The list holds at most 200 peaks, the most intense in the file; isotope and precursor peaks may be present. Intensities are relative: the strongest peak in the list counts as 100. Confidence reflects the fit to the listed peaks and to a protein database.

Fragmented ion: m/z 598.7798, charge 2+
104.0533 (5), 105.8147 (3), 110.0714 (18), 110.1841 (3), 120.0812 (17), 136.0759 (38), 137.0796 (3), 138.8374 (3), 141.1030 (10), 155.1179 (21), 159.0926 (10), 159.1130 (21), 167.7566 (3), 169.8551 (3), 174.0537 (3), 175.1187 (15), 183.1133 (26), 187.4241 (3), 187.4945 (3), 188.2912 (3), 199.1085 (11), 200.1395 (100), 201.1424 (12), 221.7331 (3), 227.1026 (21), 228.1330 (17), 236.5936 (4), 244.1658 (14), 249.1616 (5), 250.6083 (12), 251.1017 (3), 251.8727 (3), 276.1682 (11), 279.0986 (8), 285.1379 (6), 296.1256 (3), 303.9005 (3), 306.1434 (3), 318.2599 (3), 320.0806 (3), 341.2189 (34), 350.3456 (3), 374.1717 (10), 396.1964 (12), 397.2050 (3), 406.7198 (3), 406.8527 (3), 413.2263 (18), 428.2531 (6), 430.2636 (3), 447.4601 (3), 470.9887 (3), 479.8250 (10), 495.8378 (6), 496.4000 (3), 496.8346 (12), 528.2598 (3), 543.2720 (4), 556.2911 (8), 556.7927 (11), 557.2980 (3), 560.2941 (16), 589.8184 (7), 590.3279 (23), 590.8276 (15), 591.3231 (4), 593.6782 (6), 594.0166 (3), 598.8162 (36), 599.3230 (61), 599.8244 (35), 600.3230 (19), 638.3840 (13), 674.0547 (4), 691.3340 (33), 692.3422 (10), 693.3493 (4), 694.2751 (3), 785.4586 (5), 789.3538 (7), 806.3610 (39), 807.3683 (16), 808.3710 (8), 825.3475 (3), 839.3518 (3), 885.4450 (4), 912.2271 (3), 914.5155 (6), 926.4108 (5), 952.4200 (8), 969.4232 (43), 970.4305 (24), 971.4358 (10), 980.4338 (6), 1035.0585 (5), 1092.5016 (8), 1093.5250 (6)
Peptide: NLYDMFHTR [confident]
PTMs: none | Bonds covered: 7 of 8 | Protein match: Deoxynucleoside triphosphate triphosphohydrolase SAMHD1 (SAMHD1, Q9Y3Z3) | Protein positions: 358-366 | Neutral mass: 1195.545 Da
Ions assigned: y(1) (175.1187), y(2) (276.1682), y(3) (413.2263), y(4) (560.2941), y(5) (691.3340), y(6) (806.3610), y(7) (969.4232), b(2) (228.1330), y(3)-NH3 (396.1964), y(4)-NH3 (543.2720), b(3)-NH3 (374.1717), a(2) (200.1395), int(YD-CO) (251.1017), int(YD) (279.0986), imm M (104.0533), imm H (110.0714), imm F (120.0812), imm Y (136.0759), imm Y 13C (137.0796), a(2) 13C (201.1424), y(5) 13C (692.3422), y(5) 13C2 (693.3493), y(6) 13C (807.3683), y(6) 13C2 (808.3710), y(7) 13C (970.4305), y(7) 13C2 (971.4358)

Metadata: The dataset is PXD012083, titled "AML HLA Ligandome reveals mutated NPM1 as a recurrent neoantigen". Origin (species): Homo sapiens. Recorded for this sample: material: peripheral blood mononuclear cells; clinical group: acute myeloid leukemia; extract: HLA-bound peptides (immunoprecipitation). Protease treatment was omitted before the peptides were measured. Fragmented using HCD.